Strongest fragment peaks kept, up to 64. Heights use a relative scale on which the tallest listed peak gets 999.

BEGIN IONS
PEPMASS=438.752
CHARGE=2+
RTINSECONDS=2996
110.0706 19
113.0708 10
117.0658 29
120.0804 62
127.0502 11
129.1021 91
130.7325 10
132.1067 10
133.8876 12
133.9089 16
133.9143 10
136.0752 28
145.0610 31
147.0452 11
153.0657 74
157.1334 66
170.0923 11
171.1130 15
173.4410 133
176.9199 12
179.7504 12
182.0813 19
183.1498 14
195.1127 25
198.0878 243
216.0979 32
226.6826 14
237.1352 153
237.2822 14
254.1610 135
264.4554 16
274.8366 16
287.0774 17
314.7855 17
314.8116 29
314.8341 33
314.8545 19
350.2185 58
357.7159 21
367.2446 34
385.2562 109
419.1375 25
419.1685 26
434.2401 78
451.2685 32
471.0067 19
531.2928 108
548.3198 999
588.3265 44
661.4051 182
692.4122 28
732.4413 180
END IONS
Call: GSALPRLY
Estimated probability: 0.99
Modified residues: none | Calculated mass: 875.4865 Da | Matched intensity: 63% | Backbone bonds with an ion: 5 of 7 | Protein match: Constitutive coactivator of PPAR-gamma-like protein 2 (FAM120C, Q9NX05) | Location: 123-130 | Taxon: Homo sapiens | Precursor neutral mass: 875.489 Da | Order taken from the database: G1-S2, R6-L7
Explained peaks: a_2 (117.0658) | b_2-H2O (127.0502) | imm Y (136.0752) | b_2 (145.0610) | y_1 (182.0813) | b_3-H2O (198.0878) | b_3 (216.0979) | internal PR (254.1610) | internal LPR (367.2446) | y_3-NH3 (434.2401) | y_3 (451.2685) | y_4-NH3 (531.2928) | y_4 (548.3198) | y_5 (661.4051) | y_6 (732.4413)

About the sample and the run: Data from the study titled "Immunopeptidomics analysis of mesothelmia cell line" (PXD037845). This one is from Homo sapiens. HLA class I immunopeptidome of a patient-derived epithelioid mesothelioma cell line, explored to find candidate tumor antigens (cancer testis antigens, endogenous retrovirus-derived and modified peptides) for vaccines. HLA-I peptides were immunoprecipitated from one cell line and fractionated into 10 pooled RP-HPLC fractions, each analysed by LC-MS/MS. Sample preparation did not include digestion with a protease. Run on Orbitrap Fusion.